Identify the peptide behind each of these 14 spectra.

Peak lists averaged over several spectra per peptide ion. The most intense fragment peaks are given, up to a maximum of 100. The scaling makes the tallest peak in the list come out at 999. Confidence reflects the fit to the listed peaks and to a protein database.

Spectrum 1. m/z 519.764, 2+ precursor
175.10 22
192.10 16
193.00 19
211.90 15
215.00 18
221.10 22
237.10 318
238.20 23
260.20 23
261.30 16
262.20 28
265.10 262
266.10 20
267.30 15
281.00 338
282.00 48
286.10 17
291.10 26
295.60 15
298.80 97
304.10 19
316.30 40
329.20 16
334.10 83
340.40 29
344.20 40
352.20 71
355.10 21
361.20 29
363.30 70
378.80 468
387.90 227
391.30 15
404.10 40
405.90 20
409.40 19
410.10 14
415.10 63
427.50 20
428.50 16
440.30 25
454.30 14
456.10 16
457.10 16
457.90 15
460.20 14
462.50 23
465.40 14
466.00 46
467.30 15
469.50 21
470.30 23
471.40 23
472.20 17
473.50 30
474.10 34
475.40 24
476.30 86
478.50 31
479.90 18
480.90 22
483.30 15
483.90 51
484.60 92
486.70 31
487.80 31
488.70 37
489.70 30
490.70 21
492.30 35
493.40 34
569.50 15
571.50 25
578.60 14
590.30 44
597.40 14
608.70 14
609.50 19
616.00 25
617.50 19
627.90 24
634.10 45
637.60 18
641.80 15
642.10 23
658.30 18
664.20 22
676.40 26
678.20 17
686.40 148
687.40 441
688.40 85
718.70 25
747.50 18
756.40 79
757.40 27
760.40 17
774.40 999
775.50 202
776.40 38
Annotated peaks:
175.10	y1
237.10	a2
262.20	y2
265.10	b2
334.10	b3-18
352.20	b3
363.30	y3
378.80	y7-18^2+
387.90	y7^2+
476.30	y4
590.30	y5
676.40	b6
687.40	y6
688.40	y6 13C
756.40	y7-18
774.40	y7
775.50	y7 13C
Putative peptide: TYSPNLTSR, probability 99%
Molecular formula: C44H71N13O16
Calculated monoisotopic mass: 1037.5142 Da
Protein: Tetra-spanning protein 1 (tts1, Q9Y7Z5)
Residues the ladder does not order: T1-Y2

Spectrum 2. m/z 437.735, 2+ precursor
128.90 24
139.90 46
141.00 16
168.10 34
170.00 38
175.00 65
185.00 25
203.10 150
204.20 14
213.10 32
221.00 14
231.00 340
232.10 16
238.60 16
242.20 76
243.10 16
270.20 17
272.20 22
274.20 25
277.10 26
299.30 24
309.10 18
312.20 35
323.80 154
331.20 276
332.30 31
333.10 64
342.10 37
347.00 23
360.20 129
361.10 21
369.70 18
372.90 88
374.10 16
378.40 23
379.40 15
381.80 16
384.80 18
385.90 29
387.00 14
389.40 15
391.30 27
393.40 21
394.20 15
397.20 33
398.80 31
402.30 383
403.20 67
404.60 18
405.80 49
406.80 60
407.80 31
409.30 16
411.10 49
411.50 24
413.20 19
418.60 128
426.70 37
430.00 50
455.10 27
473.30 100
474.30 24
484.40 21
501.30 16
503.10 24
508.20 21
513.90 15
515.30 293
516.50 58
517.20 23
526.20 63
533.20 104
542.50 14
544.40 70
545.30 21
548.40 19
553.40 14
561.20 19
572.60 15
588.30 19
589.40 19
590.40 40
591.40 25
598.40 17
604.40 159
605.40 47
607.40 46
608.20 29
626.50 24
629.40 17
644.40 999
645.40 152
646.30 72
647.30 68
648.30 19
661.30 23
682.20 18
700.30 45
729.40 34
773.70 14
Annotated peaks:
175.00	y1
203.10	a2
213.10	b2-18
231.00	b2
274.20	y2
331.20	y3
342.10	b3-18
360.20	b3
361.10	b3 13C
402.30	y4
403.20	y4 13C
473.30	b4
474.30	b4 13C
515.30	y5
526.20	b5-18
544.40	b5
545.30	b5 13C
644.40	y6
645.40	y6 13C
700.30	b7
Putative peptide: TEELAGVR, probability 99%
Molecular formula: C36H63N11O14
Calculated monoisotopic mass: 873.4556 Da
Protein: Uracil-regulated protein 1 (urg1, Q9US41)
Residues the ladder does not order: T1-E2

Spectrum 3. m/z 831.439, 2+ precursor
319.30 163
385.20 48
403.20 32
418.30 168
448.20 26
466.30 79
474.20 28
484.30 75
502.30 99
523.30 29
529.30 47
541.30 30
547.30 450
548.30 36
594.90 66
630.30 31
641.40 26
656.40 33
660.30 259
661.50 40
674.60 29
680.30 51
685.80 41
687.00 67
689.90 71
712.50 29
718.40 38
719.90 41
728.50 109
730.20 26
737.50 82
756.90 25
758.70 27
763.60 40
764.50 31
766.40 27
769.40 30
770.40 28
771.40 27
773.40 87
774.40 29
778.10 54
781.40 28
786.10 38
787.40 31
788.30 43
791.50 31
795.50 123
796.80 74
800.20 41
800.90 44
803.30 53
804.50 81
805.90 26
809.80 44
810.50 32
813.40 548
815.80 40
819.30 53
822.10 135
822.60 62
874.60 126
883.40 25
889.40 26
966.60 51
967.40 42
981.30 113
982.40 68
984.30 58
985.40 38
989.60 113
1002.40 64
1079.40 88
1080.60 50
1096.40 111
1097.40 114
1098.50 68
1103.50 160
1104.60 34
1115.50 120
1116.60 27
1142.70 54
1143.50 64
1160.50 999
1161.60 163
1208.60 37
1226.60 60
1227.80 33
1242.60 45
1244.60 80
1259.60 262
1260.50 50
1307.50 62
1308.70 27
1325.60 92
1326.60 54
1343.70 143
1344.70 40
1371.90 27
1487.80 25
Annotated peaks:
319.30	y3
385.20	b4-18
403.20	b4
418.30	y4
474.20	a5
484.30	b5-18
502.30	b5
529.30	y5-18
541.30	b6-18
547.30	y5
548.30	y5 13C
656.40	b7-17
660.30	y6
728.50	y14-18^2+
737.50	y14^2+
773.40	y7
774.40	y7 13C
788.30	b8
874.60	y8
889.40	b9
989.60	y9
1002.40	b10
1097.40	b11-18
1103.50	y10
1104.60	y10 13C
1115.50	b11
1116.60	b11 13C
1160.50	y11
1161.60	y11 13C
1226.60	b12-18
1242.60	y12-17
1244.60	b12
1259.60	y12
1260.50	y12 13C
1325.60	b13-18
1343.70	b13
1344.70	b13 13C
1487.80	b15
Putative peptide: TSTLVGNDTLIEVGSR, probability 99%
Molecular formula: C69H120N20O27
Calculated monoisotopic mass: 1660.8632 Da
Protein: Actin-like protein arp5 (arp5, Q9Y7X8)
Residues the ladder does not order: T1-S2, T3-L4, G14-S15

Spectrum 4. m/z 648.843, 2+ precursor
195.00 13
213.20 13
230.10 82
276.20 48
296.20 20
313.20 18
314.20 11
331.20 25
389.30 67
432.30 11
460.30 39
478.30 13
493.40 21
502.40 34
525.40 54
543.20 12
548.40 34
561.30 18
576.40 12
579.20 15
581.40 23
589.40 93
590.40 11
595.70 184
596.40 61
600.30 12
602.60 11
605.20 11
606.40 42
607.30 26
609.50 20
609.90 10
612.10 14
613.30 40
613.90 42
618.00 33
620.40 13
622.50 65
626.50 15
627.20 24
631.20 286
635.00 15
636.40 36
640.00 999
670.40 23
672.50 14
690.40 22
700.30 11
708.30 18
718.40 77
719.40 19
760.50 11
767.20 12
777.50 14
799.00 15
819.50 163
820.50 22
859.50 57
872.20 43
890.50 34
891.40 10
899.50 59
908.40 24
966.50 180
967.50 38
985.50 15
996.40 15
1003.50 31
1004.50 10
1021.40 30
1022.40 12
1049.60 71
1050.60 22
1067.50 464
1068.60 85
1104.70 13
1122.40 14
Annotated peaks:
230.10	b2
276.20	y2
331.20	b3
389.30	y3
460.30	b4-18
502.40	y4
589.40	y5
590.40	y5 13C
640.00	prec-18^2+
690.40	b6-18
718.40	y6
719.40	y6 13C
819.50	y7
820.50	y7 13C
890.50	b8-18
908.40	b8
966.50	y8
967.50	y8 13C
1003.50	b9-18
1021.40	b9
1022.40	b9 13C
1049.60	y9-18
1067.50	y9
1068.60	y9 13C
Putative peptide: TQTFTESLITR, probability 99%
Molecular formula: C56H93N15O20
Calculated monoisotopic mass: 1295.6721 Da
Protein: Intermembrane lipid transfer protein vps1302 (vps1302, O42926)
Residues the ladder does not order: T1-Q2, T10-R11

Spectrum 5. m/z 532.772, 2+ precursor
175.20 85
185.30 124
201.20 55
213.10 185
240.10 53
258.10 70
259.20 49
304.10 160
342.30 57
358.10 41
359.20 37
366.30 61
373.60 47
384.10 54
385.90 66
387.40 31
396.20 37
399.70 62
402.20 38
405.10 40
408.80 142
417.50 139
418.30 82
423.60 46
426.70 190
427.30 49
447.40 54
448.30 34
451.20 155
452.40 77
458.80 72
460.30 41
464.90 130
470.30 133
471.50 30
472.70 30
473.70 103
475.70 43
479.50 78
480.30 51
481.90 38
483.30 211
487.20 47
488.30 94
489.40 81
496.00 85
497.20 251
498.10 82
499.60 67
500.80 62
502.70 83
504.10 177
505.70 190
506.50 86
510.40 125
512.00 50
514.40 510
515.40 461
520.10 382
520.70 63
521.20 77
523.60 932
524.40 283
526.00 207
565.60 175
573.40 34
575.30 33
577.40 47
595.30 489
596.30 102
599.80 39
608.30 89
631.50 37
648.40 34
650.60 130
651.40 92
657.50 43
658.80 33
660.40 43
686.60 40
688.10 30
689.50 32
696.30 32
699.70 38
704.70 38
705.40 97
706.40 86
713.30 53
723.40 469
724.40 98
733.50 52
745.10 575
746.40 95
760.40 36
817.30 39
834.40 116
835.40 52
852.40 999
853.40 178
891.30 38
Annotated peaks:
175.20	y1
213.10	b2
304.10	y2
342.30	b3
426.70	y7^2+
451.20	y3
470.30	b4
483.30	y8^2+
523.60	prec-18^2+
595.30	y5
723.40	y6
724.40	y6 13C
834.40	y7-18
852.40	y7
853.40	y7 13C
Putative peptide: VLEQGSFER, probability 99%
Molecular formula: C46H73N13O16
Calculated monoisotopic mass: 1063.5298 Da
Protein: ATP-dependent permease MDL1, mitochondrial (mdl1, Q9Y7M7)
Residues the ladder does not order: G5-S6

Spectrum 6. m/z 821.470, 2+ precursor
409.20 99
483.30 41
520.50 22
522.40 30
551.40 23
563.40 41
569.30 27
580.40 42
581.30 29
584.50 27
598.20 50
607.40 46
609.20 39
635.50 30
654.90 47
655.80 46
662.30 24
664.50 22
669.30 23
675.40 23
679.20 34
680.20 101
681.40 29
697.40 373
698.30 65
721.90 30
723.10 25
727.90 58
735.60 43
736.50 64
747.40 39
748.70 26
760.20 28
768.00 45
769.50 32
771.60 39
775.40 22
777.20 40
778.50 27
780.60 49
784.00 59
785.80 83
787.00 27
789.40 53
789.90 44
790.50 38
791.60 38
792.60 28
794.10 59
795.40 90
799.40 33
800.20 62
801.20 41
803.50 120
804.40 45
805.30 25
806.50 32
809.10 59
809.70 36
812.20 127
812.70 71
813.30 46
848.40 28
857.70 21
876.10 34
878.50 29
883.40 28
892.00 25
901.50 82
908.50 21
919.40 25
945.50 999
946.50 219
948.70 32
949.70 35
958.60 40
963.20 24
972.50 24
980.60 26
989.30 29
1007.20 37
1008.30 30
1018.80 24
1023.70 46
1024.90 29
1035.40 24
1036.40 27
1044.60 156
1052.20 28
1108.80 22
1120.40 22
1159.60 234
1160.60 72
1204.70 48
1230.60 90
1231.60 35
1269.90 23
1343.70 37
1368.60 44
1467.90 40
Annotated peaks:
483.30	b5
598.20	b6
607.40	y5
680.20	b7-17
697.40	b7
698.30	b7 13C
812.20	prec-18^2+
848.40	y7
945.50	y8
946.50	y8 13C
1044.60	y9
1159.60	y10
1160.60	y10 13C
1230.60	y11
1231.60	y11 13C
1343.70	y12
1467.90	b14
Putative peptide: VAQLADVPIQSFVVR, probability 99%
Molecular formula: C75H124N20O21
Calculated monoisotopic mass: 1640.9250 Da
Protein: Aspartyl aminopeptidase 1 (ape4, O36014)
Residues the ladder does not order: V1-Q3, I9-Q10, S11-V14

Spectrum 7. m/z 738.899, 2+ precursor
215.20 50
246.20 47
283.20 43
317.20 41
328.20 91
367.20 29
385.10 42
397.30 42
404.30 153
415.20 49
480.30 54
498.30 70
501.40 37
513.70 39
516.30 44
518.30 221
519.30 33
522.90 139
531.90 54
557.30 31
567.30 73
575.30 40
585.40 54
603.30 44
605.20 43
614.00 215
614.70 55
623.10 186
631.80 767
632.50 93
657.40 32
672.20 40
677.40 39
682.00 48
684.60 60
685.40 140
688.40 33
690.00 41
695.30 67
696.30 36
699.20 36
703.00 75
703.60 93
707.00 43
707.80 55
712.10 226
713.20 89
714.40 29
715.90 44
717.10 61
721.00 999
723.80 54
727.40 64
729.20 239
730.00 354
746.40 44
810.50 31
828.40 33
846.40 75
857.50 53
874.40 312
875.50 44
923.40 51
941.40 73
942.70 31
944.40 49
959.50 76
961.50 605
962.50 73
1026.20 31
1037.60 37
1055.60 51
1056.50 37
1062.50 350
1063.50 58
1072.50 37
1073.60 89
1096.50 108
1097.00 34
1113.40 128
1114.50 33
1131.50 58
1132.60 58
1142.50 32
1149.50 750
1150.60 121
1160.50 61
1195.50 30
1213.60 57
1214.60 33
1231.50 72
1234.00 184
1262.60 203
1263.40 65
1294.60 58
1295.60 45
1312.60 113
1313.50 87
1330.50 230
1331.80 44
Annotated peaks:
215.20	b2
246.20	y2
317.20	y3
328.20	b3
397.30	b4-18
404.30	y4
415.20	b4
498.30	b5-18
516.30	b5
518.30	y5
519.30	y5 13C
522.90	y10-18^2+
603.30	b6
631.80	y12^2+
730.00	prec-18^2+
746.40	y7
828.40	b8-18
846.40	b8
857.50	y8-17
874.40	y8
875.50	y8 13C
941.40	b9-18
944.40	y9-17
959.50	b9
961.50	y9
962.50	y9 13C
1055.60	b10-18
1062.50	y10
1063.50	y10 13C
1073.60	b10
1131.50	y11-18
1142.50	b11-18
1149.50	y11
1150.60	y11 13C
1160.50	b11
1213.60	b12-18
1231.50	b12
1262.60	y12
1263.40	y12 13C
1312.60	b13-18
1313.50	b13-18 13C
Putative peptide: TLLSTSQDLNSAVK, probability 99%
Molecular formula: C62H109N17O24
Calculated monoisotopic mass: 1475.7831 Da
Protein: Sideroflexin fsf1 (fsf1, O13793)
Residues the ladder does not order: T1-L2, V13-K14

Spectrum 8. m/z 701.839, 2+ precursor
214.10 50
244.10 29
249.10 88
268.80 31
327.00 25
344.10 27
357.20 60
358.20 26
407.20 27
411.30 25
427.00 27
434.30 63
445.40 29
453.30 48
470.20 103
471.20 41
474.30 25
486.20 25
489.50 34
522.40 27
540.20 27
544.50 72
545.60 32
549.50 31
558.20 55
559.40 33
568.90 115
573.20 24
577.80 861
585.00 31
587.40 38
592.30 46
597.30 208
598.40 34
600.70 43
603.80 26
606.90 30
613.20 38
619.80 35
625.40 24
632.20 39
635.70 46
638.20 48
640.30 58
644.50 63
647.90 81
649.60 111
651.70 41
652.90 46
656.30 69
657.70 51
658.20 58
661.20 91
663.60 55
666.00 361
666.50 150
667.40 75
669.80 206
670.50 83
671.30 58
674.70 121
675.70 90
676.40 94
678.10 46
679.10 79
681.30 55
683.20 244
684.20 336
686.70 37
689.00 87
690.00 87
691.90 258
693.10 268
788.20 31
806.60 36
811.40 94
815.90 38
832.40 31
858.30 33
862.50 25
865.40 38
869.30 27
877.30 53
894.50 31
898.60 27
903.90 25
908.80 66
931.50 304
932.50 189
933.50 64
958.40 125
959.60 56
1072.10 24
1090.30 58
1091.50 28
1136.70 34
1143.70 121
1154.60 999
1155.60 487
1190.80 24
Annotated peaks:
244.10	y2-18
249.10	b2
434.30	y4
568.90	y10-18^2+
577.80	y10^2+
592.30	b5
597.30	y5
598.40	y5 13C
693.10	prec-18^2+
811.40	y7
958.40	y8
959.60	y8 13C
1154.60	y10
1155.60	y10 13C
Putative peptide: TM[Oxidation]PVM[Oxidation]TIYTASR, probability 99%
Molecular formula: C59H99N15O20S2
Calculated monoisotopic mass: 1401.6632 Da
Protein: Lanosterol 14-alpha demethylase erg11 (erg11, Q09736)
Residues the ladder does not order: T1-M2, P3-V4, T6-I7, T9-R12

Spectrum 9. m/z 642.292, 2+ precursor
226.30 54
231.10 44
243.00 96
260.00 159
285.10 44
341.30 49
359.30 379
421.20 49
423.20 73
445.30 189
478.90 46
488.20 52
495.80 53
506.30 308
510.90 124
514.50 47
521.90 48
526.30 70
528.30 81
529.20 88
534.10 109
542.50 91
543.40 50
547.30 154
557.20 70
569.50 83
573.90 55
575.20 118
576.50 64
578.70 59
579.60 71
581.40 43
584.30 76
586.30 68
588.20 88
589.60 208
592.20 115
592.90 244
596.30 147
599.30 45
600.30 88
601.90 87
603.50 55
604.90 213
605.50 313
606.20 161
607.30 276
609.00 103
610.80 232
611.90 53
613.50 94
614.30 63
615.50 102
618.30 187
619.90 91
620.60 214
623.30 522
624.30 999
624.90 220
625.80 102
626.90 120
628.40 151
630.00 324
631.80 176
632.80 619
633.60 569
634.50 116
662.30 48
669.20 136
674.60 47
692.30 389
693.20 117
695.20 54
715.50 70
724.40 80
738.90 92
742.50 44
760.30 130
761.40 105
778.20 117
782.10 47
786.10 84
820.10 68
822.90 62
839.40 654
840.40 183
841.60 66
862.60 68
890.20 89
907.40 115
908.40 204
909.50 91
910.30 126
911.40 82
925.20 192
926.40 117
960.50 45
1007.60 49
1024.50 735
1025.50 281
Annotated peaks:
260.00	b2
341.30	y3-18
359.30	y3
445.30	b4
488.20	y4-18
506.30	y4
575.20	b5-17
592.20	b5
592.90	y10^2+
605.50	y5
632.80	prec-18^2+
662.30	b6-17
692.30	y6
693.20	y6 13C
760.30	b7-18
778.20	b7
839.40	y7
840.40	y7 13C
907.40	b8-18
908.40	b8-17
909.50	b8-17 13C
910.30	y8
911.40	y8 13C
1024.50	y9
1025.50	y9 13C
Putative peptide: VC[Carbamidomethyl]NAFSVM[Oxidation]PDK, probability 99%
Molecular formula: C54H86N14O18S2
Calculated monoisotopic mass: 1282.5686 Da
Protein: BAG family molecular chaperone regulator 1B (bag102, O59739)
Residues the ladder does not order: P9-K11

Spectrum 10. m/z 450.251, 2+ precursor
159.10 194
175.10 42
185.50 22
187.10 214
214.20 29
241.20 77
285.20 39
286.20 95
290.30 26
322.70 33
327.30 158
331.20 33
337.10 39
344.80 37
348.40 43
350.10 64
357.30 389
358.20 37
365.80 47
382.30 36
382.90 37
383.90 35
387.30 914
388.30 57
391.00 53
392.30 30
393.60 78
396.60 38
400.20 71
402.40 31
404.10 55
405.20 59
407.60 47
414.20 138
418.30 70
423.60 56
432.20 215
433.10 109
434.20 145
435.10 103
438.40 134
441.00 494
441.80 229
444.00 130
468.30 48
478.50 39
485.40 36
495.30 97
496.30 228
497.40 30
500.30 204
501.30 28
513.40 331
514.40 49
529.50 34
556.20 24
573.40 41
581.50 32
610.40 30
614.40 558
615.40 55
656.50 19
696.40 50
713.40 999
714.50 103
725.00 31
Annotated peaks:
159.10	a2
175.10	y1
187.10	b2
286.20	b3
290.30	y2
357.30	y6^2+
382.30	b4-18
387.30	y3
388.30	y3 13C
400.20	b4
441.00	prec-18^2+
495.30	b5-18
496.30	b5-17
497.40	b5-17 13C
500.30	y4
501.30	y4 13C
513.40	b5
514.40	b5 13C
610.40	b6
614.40	y5
615.40	y5 13C
696.40	y6-17
713.40	y6
714.50	y6 13C
Putative peptide: SVVNIPDR, probability 99%
Molecular formula: C38H66N12O13
Calculated monoisotopic mass: 898.4872 Da
Protein: Probable nucleoporin C890.06 (SPAC890.06, Q9URX8)
Residues the ladder does not order: S1-V2

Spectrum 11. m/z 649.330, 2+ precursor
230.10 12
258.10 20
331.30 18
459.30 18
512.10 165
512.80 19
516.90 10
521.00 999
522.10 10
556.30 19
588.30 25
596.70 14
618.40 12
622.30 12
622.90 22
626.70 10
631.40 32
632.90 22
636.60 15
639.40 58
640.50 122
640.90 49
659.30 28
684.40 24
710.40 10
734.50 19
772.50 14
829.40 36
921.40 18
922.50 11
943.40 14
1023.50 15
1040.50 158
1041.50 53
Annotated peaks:
459.30	y4
512.10	y10-18^2+
521.00	y10^2+
588.30	y5
639.40	b6
640.50	prec-18^2+
659.30	y6
710.40	b7
829.40	y8
1040.50	y10
1041.50	y10 13C
Putative peptide: WAPNGLAEQSPK, probability 99%
Molecular formula: C58H88N16O18
Calculated monoisotopic mass: 1296.6463 Da
Protein: C-22 sterol desaturase ERG5 (erg5, O13820)
Residues the ladder does not order: W1-A2, P3-N4, G5-L6, Q9-K12

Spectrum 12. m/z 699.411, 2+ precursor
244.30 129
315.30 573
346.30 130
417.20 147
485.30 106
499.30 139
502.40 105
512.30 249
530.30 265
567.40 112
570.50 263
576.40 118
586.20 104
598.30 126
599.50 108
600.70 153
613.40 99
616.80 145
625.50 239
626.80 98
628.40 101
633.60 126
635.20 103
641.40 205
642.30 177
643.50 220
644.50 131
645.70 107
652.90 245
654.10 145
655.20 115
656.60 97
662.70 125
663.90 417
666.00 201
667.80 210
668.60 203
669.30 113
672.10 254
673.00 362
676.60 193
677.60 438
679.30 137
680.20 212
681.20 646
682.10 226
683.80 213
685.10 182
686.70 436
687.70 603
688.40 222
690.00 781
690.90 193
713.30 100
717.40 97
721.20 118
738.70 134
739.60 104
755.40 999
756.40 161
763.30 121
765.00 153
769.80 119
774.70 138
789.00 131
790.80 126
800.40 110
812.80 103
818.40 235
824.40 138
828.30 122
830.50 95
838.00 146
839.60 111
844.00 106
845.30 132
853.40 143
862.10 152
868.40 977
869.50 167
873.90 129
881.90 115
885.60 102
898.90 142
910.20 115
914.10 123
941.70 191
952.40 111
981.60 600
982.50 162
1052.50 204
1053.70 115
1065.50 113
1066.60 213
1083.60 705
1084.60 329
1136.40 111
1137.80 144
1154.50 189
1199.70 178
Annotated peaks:
244.30	y2
315.30	y3
346.30	b3
417.20	b4
499.30	y5
512.30	b5-18
530.30	b5
570.50	y6
625.50	b6-18
641.40	y7
643.50	b6
690.00	prec-18^2+
755.40	y8
756.40	y8 13C
868.40	y9
869.50	y9 13C
981.60	y10
982.50	y10 13C
1052.50	y11
1053.70	y11 13C
1066.60	b11-17
1083.60	b11
1084.60	b11 13C
1199.70	y12
Putative peptide: TPFALINAAAIAPK, probability 99%
Molecular formula: C66H108N16O17
Calculated monoisotopic mass: 1396.8078 Da
Protein: Uncharacterized oxidoreductase C16H5.14c (SPBC16H5.14c, Q1MTR7)
Residues the ladder does not order: T1-P2, A10-I11, P13-K14

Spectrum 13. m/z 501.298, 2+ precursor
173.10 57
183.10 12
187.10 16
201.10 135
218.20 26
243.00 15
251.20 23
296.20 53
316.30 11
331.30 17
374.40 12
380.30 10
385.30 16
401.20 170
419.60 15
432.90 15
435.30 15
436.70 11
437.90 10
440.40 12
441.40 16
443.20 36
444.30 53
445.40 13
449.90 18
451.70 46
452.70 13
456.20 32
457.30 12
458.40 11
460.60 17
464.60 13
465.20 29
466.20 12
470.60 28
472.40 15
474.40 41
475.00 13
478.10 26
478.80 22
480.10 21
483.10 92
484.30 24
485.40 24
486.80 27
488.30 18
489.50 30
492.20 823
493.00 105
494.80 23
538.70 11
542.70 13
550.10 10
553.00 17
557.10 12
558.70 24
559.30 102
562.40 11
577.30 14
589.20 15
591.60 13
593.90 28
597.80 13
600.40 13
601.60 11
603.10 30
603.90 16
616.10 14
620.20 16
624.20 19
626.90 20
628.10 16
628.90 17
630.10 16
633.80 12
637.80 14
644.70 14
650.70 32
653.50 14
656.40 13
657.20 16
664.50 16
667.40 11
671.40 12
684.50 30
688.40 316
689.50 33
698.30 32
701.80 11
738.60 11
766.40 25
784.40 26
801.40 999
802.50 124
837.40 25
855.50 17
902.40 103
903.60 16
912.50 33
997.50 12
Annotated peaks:
173.10	a2
201.10	b2
218.20	y2
296.20	b3-18
401.20	y7^2+
443.20	b4
444.30	y4
445.40	y4 13C
451.70	y8^2+
492.20	prec-18^2+
559.30	y5
688.40	y6
689.50	y6 13C
766.40	b7-18
801.40	y7
802.50	y7 13C
837.40	b8-18
902.40	y8
903.60	y8 13C
Putative peptide: VTIEDILAK, probability 99%
Molecular formula: C45H80N10O15
Calculated monoisotopic mass: 1000.5805 Da
Protein: Uncharacterized protein C24H6.02c (SPAC24H6.02c, Q09759)
Residues the ladder does not order: A8-K9

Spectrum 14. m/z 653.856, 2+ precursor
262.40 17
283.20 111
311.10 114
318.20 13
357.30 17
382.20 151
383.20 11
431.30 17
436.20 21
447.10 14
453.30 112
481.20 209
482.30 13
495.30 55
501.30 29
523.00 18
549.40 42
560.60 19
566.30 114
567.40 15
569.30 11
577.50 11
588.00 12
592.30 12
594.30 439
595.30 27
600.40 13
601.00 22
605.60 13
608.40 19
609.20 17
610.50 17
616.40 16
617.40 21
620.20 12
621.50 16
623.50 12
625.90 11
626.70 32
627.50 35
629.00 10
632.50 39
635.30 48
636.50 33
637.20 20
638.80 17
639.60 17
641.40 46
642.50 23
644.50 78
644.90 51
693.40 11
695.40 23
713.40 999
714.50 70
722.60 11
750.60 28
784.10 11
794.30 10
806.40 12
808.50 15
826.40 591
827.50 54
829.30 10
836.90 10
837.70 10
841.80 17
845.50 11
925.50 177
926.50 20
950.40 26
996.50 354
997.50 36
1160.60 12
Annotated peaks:
283.20	a2
311.10	b2
382.20	b3
383.20	b3 13C
453.30	a4
481.20	b4
482.30	b4 13C
501.30	y5
566.30	a5
594.30	b5
595.30	b5 13C
644.90	prec-18^2+
695.40	y7-18
713.40	y7
714.50	y7 13C
826.40	y8
827.50	y8 13C
925.50	y9
926.50	y9 13C
950.40	b9
996.50	y10
997.50	y10 13C
Putative peptide: YFAVIPDGSPLK, probability 99%
Molecular formula: C63H95N13O17
Calculated monoisotopic mass: 1305.6969 Da
Protein: Cytochrome b-c1 complex subunit 2, mitochondrial (qcr2, P78761)
Residues the ladder does not order: Y1-F2, P6-D7, G8-S9, P10-K12

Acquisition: The sample derives from Schizosaccharomyces pombe. Fragmentation mode: CID. Fragment masses are of low resolution, good to about 0.5 m/z.